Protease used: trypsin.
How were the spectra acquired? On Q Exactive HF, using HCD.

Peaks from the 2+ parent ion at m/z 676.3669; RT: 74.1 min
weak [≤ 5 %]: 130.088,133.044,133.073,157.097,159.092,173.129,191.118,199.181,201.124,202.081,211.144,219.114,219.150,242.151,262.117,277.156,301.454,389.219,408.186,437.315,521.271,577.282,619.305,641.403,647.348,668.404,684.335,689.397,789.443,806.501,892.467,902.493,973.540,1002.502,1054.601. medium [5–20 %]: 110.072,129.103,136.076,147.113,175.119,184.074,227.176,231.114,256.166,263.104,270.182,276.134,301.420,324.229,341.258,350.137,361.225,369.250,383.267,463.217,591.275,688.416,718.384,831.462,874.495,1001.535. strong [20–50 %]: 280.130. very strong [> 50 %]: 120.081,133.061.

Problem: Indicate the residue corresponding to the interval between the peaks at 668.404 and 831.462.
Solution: A difference of 163.058 is observed; it matches tyrosine (Y), residue mass 163.063.

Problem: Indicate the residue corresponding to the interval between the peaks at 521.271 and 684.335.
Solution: The separation is 163.064, consistent with tyrosine (Y) at residue mass 163.063.

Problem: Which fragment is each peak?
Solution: 133.061: y1 | 280.130: y2 | 408.186: y4 | 521.271: y5 | 684.335: y6 | 157.097: b2 | 256.166: b3 | 369.250: b4 | 668.404: b7 | 831.462: b8 | 262.117: y2-H2O | 263.104: y2-NH3 | 1054.601: b11-H2O | 129.103: a2 | 341.258: a4 | 191.118: internal-AF-CO | 199.181: internal-LL-CO | 219.114: internal-AF | 227.176: internal-LL | 242.151: internal-LGA | 270.182: internal-GVL | 276.134: internal-GAF | 277.156: internal-YL | 350.137: internal-GEY | 383.267: internal-GVLL | 389.219: internal-LGAF | 463.217: internal-LGEY | 120.081: Imm-F | 136.076: Imm-Y

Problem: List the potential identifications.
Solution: VGVLLGEYLGAFN
Certainty: near certain, 99%
Other possibilities: n/a

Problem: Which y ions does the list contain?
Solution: y1, y2, y4, y5 and y6.

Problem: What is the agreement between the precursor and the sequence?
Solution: Calculated m/z: 676.3665; error: +0.7 ppm.